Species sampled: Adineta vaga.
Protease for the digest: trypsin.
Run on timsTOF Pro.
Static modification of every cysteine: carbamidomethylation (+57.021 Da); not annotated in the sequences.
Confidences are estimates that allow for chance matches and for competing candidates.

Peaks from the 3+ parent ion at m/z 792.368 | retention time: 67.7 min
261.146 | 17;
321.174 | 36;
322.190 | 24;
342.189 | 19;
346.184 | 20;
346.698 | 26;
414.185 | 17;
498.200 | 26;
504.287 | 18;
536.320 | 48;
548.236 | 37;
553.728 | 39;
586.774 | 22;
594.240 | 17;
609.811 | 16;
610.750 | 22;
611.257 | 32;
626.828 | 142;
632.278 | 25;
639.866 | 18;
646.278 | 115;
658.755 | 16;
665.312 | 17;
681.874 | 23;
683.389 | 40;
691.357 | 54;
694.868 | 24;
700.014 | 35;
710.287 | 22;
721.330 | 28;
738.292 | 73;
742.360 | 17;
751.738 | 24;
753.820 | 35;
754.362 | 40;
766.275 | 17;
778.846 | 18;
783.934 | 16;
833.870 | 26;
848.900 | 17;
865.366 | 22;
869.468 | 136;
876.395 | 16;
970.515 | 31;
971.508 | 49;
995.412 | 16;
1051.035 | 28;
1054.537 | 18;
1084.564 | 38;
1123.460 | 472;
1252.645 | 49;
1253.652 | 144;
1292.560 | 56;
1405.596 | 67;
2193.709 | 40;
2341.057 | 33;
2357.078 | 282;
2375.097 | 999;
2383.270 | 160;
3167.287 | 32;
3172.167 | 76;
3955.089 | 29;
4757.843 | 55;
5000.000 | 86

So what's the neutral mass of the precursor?
Result 2374.082 Da; calc: (m/z − 1.00728) × 3.

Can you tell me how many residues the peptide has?
Number of residues: 19.

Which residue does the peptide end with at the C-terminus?
R = arginine.

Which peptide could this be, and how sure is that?
DYHGQHQEQPANTWFTLFR, 0.99

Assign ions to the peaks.
y2 (322.190), b8 2+ (498.200), y4 (536.320), b9-NH3 2+ (553.728), b10 2+ (610.750), b10 2+ isotope (611.257), y10 2+ (626.828), b11 2+ (646.278), y5 (683.389), b6 (738.292), b13 2+ (753.820), y6 (869.468), y7 (970.515), b8 (995.412), y8 (1084.564), b9 (1123.460), y10 (1252.645), b12 (1405.596), precursor (2375.097)